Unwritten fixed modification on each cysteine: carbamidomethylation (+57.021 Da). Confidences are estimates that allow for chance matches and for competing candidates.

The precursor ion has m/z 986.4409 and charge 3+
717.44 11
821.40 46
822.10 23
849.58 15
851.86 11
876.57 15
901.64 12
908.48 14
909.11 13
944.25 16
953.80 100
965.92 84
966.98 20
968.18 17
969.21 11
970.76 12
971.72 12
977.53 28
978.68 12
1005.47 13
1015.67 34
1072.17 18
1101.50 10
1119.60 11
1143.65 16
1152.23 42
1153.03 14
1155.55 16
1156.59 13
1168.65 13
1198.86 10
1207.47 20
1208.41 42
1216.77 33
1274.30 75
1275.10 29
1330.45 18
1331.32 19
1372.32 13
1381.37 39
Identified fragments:
876.57 → y(7)
1005.47 → y(8)
1168.65 → y(9)
908.48 → y(14)++
965.92 → y(15)++
1015.67 → y(16)++
1072.17 → y(17)++
1152.23 → y(18)++
1216.77 → y(19)++
1274.30 → y(20)++
1330.45 → y(21)++
1381.37 → y(22)++
953.80 → y(23)+++
1198.86 → b(20)++
Peptide call: VPTIDECLVDDQLCMYEANEQMKR 99%
Modifications: only the fixed ones | Formula: C122H197N33O44S4 | Error: -2.2 ppm | Share of listed intensity explained: 52% | Backbone bonds with an ion: 14 of 23 | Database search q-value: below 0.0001 | Residues whose order the peaks leave open: D11-M15, A18-E20, Q21-R24

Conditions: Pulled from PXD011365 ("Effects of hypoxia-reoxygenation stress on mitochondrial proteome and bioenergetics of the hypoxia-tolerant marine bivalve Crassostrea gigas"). The material is from Magallana gigas. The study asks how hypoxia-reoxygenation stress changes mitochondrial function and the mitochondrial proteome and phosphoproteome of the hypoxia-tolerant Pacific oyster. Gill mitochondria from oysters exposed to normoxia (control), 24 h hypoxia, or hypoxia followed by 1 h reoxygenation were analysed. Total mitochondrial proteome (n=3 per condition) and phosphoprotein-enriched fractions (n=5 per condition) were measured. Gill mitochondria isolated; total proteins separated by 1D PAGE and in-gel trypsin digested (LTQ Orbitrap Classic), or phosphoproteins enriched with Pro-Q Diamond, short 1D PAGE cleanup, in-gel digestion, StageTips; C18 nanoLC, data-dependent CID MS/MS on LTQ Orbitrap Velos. Conditions of this sample: material: gill mitochondria; extract: phosphoprotein-enriched mitochondrial proteins. Protease used: trypsin. Fragments were measured at unit resolution, so match them within 0.5 m/z.